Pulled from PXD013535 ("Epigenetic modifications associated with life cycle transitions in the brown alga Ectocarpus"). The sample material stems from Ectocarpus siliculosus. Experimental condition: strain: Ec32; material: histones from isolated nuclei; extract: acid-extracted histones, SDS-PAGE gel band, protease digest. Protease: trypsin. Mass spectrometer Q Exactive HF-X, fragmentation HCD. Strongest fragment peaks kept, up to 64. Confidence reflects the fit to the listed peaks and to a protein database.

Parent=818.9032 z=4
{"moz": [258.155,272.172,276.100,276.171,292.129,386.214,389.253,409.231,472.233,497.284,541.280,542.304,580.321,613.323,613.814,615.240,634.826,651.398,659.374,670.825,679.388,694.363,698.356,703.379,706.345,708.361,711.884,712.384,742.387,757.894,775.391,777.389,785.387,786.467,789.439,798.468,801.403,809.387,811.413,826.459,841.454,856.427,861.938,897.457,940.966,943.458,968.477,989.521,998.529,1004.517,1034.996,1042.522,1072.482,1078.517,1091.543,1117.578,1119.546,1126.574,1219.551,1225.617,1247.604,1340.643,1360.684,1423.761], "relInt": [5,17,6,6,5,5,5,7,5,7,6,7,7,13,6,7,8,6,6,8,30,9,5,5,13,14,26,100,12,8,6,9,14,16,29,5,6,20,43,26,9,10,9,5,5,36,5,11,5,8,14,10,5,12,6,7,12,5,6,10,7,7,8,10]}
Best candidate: DLRTIMHC[Propionamide]ALWSDPDLSPSLPNPQQNPR, 30%; alternatively another sequence or form, 70%
Measured neutral mass: 3271.584 Da
Peak identities:
m/z 272.17: y2
m/z 386.21: y3
m/z 706.35: b11^2
m/z 712.38: b6-H2O
m/z 1225.62: b10